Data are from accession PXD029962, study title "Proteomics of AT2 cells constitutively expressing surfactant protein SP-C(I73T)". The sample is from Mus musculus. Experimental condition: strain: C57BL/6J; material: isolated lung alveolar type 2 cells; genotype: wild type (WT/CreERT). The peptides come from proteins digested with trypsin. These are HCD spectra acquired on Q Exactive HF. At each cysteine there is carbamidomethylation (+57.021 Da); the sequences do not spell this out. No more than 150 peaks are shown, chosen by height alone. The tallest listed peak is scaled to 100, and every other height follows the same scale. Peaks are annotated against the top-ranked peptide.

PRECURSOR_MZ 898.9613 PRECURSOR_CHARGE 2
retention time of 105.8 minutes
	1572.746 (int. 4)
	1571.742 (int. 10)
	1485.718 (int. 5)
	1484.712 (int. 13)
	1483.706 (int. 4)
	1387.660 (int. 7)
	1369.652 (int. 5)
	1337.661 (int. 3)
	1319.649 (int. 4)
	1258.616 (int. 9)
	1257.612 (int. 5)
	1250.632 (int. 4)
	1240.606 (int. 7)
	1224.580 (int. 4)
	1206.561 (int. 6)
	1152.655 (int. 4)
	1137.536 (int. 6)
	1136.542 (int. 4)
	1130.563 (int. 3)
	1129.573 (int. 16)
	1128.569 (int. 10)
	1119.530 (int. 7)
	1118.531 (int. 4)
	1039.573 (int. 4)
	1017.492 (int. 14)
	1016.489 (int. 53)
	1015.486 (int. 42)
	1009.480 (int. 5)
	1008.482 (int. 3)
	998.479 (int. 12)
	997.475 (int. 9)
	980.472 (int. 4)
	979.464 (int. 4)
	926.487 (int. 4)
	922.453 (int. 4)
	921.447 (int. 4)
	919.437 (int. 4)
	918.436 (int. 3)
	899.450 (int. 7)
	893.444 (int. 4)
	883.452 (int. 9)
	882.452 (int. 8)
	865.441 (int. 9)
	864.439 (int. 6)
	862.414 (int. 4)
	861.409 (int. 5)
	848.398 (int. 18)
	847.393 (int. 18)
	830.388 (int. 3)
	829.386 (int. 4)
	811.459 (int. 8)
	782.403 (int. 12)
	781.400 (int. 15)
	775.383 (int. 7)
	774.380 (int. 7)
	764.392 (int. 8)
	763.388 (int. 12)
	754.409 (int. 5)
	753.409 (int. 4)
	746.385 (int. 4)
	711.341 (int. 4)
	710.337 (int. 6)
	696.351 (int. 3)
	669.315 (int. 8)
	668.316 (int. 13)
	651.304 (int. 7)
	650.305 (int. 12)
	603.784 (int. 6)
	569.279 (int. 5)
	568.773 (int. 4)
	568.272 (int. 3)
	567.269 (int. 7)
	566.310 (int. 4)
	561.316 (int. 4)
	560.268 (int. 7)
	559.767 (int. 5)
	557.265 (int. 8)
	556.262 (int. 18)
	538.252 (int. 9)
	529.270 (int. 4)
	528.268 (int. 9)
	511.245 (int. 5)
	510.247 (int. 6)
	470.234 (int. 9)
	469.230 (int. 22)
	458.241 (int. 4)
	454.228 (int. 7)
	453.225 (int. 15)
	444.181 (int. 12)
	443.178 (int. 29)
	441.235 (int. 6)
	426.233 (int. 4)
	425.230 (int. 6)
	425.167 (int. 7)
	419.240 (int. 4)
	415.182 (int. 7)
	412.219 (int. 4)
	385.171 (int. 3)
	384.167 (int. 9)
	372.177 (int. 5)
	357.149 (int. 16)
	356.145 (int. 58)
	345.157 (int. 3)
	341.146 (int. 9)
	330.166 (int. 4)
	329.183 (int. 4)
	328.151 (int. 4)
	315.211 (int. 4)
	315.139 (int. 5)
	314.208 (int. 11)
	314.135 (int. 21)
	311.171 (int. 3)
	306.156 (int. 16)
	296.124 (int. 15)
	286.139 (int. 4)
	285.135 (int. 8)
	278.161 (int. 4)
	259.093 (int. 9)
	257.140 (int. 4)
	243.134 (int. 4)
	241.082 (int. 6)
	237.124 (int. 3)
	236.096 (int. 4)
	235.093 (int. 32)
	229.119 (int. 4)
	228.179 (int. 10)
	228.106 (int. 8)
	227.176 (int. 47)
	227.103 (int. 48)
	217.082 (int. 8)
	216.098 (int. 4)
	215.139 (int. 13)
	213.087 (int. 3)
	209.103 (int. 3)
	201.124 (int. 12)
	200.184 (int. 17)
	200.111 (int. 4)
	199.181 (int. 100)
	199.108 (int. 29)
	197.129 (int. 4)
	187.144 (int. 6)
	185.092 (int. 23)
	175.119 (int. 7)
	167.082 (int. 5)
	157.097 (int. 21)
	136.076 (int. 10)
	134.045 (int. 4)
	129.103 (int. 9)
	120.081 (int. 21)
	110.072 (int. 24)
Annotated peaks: 134.05 -> y1 | 235.09 -> y2 | 710.34 -> y7 | 847.39 -> y8 | 918.44 -> y9 | 1015.49 -> y10 | 1128.57 -> y11 | 1257.61 -> y12 | 1483.71 -> y14 | 227.18 -> b2 | 314.21 -> b3 | 217.08 -> y2-H2O | 330.17 -> y3-H2O | 829.39 -> y8-H2O | 997.48 -> y10-H2O | 199.18 -> a2 | 216.10 -> int GGT | 296.12 -> int SPE-H2O | 306.16 -> int PAH | 314.14 -> int SPE | 329.18 -> int GGTL | 356.15 -> int PEE | 372.18 -> int EEL | 419.24 -> int LPAH | 443.18 -> int SPEE | 453.23 -> int PAHF | 469.23 -> int PEEL | 510.25 -> int PAHFG | 567.27 -> int PAHFGG | 110.07 -> imm(H) | 120.08 -> imm(F) | 200.18 -> a2 isotope | 228.18 -> b2 isotope | 236.10 -> y2 isotope | 315.14 -> int SPE isotope | 315.21 -> b3 isotope | 357.15 -> int PEE isotope | 444.18 -> int SPEE isotope | 454.23 -> int PAHF isotope | 470.23 -> int PEEL isotope | 568.27 -> int PAHFGG isotope | 711.34 -> y7 isotope | 830.39 -> y8-H2O isotope | 848.40 -> y8 isotope | 919.44 -> y9 isotope | 1016.49 -> y10 isotope | 1017.49 -> y10 2nd isotope
Best candidate: LISPEELPAHFGGTLTD (99%)
Calculated mass: 1795.8992 Da; Precursor mass error: +4.9 ppm; Intensity explained: 50%; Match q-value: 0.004; Source protein: SEC14-like 3 (S. cerevisiae) (Sec14l3, Q5SQ27); Cleavage: one end was not made by the enzyme; Order not fixed by the main ion series: P4-E5, F11-L15